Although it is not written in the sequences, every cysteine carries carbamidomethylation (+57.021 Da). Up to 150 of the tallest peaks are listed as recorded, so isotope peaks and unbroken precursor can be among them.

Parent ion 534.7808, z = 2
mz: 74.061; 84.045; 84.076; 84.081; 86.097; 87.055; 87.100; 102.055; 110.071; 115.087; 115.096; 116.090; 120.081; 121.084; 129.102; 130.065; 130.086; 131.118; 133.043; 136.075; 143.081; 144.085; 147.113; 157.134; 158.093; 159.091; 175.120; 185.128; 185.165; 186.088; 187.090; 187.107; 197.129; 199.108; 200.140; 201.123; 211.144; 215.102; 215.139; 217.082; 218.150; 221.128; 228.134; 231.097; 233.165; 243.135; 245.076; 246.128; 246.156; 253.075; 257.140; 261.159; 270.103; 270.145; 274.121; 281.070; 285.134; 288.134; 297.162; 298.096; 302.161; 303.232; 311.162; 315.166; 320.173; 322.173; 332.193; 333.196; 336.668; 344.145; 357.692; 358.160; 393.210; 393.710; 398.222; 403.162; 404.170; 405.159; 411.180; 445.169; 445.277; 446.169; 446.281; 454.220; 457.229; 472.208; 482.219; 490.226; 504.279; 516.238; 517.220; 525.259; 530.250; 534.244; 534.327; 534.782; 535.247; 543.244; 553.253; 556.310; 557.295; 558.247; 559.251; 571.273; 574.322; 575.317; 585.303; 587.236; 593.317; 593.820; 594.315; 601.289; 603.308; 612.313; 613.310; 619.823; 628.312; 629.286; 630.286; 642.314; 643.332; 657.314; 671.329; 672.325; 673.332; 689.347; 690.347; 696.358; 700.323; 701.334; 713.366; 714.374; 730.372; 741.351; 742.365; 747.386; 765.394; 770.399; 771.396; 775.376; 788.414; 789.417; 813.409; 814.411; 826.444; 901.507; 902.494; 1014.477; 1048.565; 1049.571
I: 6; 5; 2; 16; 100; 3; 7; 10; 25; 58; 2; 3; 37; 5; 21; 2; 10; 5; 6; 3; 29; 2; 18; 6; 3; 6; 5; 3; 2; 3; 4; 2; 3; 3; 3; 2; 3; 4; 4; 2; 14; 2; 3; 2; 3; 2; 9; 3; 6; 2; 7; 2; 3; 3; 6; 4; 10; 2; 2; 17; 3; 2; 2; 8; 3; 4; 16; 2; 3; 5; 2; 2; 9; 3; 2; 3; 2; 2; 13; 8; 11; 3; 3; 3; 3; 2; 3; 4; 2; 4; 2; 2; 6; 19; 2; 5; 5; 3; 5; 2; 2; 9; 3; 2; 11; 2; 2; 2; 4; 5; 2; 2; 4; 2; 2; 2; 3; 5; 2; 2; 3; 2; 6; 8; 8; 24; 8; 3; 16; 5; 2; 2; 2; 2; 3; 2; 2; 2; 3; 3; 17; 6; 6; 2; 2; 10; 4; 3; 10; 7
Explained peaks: E-H2O immonium (84.05) | K-NH3 immonium (84.08) | L/I immonium (86.10) | N immonium (87.06) | L/I immonium isotope (87.10) | E immonium (102.06) | H immonium (110.07) | y1-H2O (129.10) | y1-NH3 (130.09) | y1 (147.11) | b2 (200.14) | y2 (261.16) | b5-H2O++ (270.15) | b3 (315.17) | DLE internal (358.16) | y3 (398.22) | DLEN internal (472.21) | b5 (557.30) | b6 (671.33)
Best match: KADLENHNK (25%)
Neutral mass: 1067.547 Da
Probably co-isolated: AALCHFIVDELNAK (3+), giving b2 (143.08) | y2 (218.15) | y3 (332.19) | y4 (445.28) | b5 (553.25) | y5 (574.32) | y6 (689.35) | b6 (700.32) | y7 (788.41) | b7 (813.41) | y9 (1048.57)

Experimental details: This one is from Homo sapiens. The proteins were cleaved with trypsin. The peptide ions were fragmented by HCD; the mass spectrometer was Q Exactive HF.